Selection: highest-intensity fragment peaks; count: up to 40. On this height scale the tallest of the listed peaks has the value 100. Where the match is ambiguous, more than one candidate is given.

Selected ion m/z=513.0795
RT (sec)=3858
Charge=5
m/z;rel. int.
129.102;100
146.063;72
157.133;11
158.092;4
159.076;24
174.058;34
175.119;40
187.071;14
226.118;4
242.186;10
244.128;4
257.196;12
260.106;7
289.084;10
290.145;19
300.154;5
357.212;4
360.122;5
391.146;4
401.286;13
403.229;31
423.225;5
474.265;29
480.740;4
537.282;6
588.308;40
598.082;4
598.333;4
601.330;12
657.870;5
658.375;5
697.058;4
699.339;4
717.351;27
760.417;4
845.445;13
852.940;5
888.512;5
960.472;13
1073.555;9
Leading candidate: [Acetyl]-MDAIKKKMQMLKLDKENAIDR 50%; alternatively [Acetyl]-MDAIKKKMQMLKLDKENALDR 50%
The sequence fits with Ile and with Leu.
Neutral mass: 2560.361 Da
Ions assigned, assuming the first: 146.063 is a1 | 175.119 is y1 | 588.308 is y5 | 174.058 is b1 | 403.229 is y3 | 474.265 is y4 | 717.351 is y6 | 159.076 is internal-DA-CO | 290.145 is y2 | 187.071 is internal-DA | 960.472 is y8 | 845.445 is y7 | 601.330 is y10++ | 257.196 is internal-KK | 242.186 is internal-IK | 289.084 is b2 | 1073.555 is y9 | 260.106 is internal-MQ | 537.282 is y9++ | 360.122 is b3 | 423.225 is y7++ | 300.154 is internal-DAI | 658.375 is y11++ isotope | 657.870 is y11++ | 852.940 is y14++ | 244.128 is internal-DK | 357.212 is internal-KLD | 697.058 is y17+++ | 391.146 is internal-MQM | 480.740 is y8++ | 699.339 is y6-H2O | 158.092 is y1-NH3

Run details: The sample was obtained from Homo sapiens. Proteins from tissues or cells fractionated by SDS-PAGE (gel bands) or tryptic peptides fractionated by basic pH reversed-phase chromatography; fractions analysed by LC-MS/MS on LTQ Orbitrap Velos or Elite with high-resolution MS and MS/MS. Recorded for this sample: clinical group: histologically normal; time: adult; material: rectum; extract: basic reversed-phase peptide fractionation; method: basic reversed-phase fractionation, LTQ Orbitrap Elite; fraction: 07. The enzyme used for digestion was trypsin. Fragmentation technique: HCD.